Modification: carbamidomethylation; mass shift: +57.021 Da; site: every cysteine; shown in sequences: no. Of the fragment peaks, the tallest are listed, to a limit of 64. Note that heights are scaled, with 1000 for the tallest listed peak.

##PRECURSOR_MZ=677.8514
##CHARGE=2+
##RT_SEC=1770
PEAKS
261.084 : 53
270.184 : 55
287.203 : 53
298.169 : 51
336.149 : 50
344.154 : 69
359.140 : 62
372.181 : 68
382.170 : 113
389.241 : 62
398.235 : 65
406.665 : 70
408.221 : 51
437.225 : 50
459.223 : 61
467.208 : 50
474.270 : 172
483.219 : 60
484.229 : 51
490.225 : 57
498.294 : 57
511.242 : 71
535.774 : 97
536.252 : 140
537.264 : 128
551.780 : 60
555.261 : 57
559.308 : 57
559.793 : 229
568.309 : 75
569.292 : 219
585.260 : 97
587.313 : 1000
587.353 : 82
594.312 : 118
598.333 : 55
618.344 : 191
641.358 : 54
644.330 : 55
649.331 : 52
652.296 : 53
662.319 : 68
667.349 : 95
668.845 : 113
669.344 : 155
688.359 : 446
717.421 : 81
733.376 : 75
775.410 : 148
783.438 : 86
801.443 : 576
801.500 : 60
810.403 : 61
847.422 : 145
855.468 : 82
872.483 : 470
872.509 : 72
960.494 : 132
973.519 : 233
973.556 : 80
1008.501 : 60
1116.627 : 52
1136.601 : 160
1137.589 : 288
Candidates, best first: {"AFYTALTPSQQK": 0.99}
PTMs: none
Molecular formula: C62H95N15O19
Precursor mass error: -3.4 ppm
Share of listed intensity explained: 53%
Backbone bonds with an ion: 6 of 11
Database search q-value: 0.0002
Protein: Amelogenin/CpxP-related protein (CCNA_03997, A0A0H3J1T3)
Position in protein: 164-175
Organism: Caulobacter vibrioides
Measured neutral mass: 1353.688 Da
What each peak is:
  344.15 int. SQQ
  382.17 b3
  483.22 b4
  536.25 b5-H2O
  559.79 y10-H2O++
  587.31 y5
  649.33 b6-H2O
  667.35 b6
  668.85 precursor-H2O++
  669.34 precursor-NH3++
  688.36 y6
  783.44 y7-H2O
  801.44 y7
  847.42 b8-H2O
  855.47 y8-NH3
  872.48 y8
  973.52 y9
  1136.60 y10

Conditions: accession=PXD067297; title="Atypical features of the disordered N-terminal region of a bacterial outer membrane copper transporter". Taxon: Caulobacter vibrioides NA1000. Caulobacter vibrioides strains with mutated or truncated PcoB (outer membrane copper transporter) and PcoA were compared by proteomics of periplasmic/outer membrane fractions. The study asks how the PcoB N-terminal domain affects PcoA and PcoB abundance and stability. Enzyme: trypsin. The measurements were made on timsTOF Pro.